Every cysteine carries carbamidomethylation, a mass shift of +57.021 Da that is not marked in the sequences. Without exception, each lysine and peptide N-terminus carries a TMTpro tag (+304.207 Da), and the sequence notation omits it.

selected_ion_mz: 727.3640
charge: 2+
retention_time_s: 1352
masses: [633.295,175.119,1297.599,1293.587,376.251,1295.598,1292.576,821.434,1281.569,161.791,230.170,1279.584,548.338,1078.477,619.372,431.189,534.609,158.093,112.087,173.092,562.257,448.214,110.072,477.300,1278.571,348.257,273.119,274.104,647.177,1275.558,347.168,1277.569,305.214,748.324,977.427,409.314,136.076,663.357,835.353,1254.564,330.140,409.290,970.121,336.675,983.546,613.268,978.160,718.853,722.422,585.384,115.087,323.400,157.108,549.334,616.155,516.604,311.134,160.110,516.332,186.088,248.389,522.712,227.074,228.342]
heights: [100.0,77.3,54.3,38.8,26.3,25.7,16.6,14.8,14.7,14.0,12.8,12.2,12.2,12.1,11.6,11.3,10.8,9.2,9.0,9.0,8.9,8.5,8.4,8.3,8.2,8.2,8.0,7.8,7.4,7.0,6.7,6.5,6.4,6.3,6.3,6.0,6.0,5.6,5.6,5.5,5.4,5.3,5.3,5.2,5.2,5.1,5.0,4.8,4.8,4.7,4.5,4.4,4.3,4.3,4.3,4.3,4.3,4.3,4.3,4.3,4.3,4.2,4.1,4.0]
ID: ATAASDANTGDR (0.99)
Molecular formula: C51[13C]7H97N17[15N]2O24; Calculated monoisotopic mass: 1452.7129 Da; Error: +0.3 ppm; Taxon: Homo sapiens; Observed mass: 1452.713 Da; Cleavage: one end was not made by the enzyme; Order not shown by the fragments: G10-D11
Peaks accounted for: 112.087 immonium R-NH3, 157.108 y1-H2O, 158.093 y1-NH3, 173.092 TA internal, 175.119 y1, 186.088 AN internal, 273.119 y2-NH3, 274.104 ASD internal, 305.214 whole tag, 330.140 y3-NH3, 347.168 y3, 348.257 a1, 376.251 b1, 431.189 y4-NH3, 448.214 y4, 477.300 b2, 548.338 b3, 562.257 y5, 619.372 b4, 633.295 y6, 718.853 prec-NH3++, 748.324 y7, 821.434 b6, 835.353 y8, 977.427 y10, 1078.477 y11

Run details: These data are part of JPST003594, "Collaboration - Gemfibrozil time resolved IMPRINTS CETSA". The sample comes from Homo sapiens. Sample conditions: strain: PC3; fraction: 18. Proteins were subjected to digestion with trypsin. The instrument was Q Exactive, and the fragmentation method was HCD.